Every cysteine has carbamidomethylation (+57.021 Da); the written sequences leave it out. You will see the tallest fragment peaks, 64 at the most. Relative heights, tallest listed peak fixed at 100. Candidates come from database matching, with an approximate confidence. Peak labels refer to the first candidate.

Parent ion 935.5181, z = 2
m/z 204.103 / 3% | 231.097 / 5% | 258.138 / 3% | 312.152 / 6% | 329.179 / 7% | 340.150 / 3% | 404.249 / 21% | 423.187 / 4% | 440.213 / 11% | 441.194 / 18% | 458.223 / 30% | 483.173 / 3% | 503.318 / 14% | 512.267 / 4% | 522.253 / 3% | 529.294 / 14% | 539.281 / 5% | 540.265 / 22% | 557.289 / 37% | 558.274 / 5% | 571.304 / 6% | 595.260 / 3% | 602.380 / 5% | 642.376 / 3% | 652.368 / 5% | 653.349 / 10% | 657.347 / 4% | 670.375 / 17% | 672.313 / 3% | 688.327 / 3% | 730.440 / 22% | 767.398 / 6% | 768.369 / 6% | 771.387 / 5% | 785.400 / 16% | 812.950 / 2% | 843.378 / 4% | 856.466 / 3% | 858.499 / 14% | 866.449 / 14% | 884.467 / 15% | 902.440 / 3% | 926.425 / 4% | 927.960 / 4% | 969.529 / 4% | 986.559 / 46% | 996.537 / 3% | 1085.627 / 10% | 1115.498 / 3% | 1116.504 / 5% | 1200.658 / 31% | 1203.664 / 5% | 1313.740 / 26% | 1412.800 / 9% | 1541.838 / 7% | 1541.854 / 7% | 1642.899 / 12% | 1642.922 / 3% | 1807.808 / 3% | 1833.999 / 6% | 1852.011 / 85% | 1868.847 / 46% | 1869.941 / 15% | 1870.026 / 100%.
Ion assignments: 404.249 y4 | 503.318 y5 | 602.380 y6 | 730.440 y7 | 858.499 y8 | 986.559 y9 | 1085.627 y10 | 1200.658 y11 | 1313.740 y12 | 1412.800 y13 | 1541.854 y14 | 1642.899 y15 | 329.179 b3 | 458.223 b4 | 557.289 b5 | 670.375 b6 | 785.400 b7 | 884.467 b8 | 969.529 y9-NH3 | 812.950 y15-H2O++ | 312.152 b3-NH3 | 440.213 b4-H2O | 441.194 b4-NH3 | 539.281 b5-H2O | 540.265 b5-NH3 | 652.368 b6-H2O | 653.349 b6-NH3 | 767.398 b7-H2O | 768.369 b7-NH3 | 866.449 b8-H2O | 529.294 a5 | 642.376 a6 | 1870.026 precursor | 231.097 internal-TE
ID: QVTEVIDVQQQVVSGLK
Assignment confidence: 99%
Precursor error: +0.5 ppm; Explained intensity: 70%; Cleavages seen: 12 of 16; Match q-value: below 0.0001; Protein: Cystatin-like (LOC113112610, A0A6P6QP77); Order not fixed by the main ion series: Q1-V2, S14-K17

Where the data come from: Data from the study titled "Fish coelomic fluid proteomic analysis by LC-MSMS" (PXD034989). Proteins were cut into peptides with trypsin. Mass spectrometer used: timsTOF Pro.